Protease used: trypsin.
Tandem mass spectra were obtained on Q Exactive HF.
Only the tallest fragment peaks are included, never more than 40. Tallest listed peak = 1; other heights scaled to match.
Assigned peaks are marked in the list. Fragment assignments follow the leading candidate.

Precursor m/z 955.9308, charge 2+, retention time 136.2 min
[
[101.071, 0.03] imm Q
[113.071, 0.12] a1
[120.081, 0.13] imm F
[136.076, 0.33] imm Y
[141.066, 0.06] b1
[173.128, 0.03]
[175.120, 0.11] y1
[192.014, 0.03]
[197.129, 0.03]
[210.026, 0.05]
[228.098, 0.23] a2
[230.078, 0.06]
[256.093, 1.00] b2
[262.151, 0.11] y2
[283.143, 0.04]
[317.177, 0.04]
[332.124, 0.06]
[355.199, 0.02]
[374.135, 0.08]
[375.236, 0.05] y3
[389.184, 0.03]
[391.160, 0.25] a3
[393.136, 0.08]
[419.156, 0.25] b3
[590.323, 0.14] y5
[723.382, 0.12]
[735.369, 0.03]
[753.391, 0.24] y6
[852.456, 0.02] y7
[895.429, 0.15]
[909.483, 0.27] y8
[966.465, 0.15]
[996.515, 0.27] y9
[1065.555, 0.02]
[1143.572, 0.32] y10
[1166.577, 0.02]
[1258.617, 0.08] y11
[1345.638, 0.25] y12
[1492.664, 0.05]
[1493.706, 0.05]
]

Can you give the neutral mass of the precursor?
1909.847 Da; that is (m/z − 1.00728) times 2.

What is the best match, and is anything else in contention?
(+26.02)-NDYFSDFSGVYSQISR (high, 85%); or another sequence or form (very low, 15%)

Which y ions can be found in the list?
y1, y2, y3, y5, y6, y7, y8, y9, y10, y11 and y12.

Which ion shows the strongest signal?
The ion at m/z 256.093 is b2, corresponding to the first 2 residues (ND), charge 1+.